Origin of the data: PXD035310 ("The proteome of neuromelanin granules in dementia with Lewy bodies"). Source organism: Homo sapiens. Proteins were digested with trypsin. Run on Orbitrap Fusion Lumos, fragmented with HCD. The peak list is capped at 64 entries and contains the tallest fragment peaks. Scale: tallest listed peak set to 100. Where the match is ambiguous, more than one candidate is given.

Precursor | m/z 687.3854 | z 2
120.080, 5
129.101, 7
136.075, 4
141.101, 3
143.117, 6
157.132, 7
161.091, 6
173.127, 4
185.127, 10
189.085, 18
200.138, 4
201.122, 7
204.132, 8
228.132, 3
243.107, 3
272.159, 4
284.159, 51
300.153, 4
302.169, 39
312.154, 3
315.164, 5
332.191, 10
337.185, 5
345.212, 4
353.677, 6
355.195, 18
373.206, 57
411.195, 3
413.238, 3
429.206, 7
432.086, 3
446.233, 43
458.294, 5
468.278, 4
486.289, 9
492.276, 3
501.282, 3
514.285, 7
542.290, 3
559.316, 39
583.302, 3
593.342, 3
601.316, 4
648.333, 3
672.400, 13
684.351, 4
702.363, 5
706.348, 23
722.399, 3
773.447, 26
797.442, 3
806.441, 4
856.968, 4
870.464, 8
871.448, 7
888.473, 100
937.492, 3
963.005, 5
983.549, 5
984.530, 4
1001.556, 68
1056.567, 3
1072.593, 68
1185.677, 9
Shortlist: no peptide assigned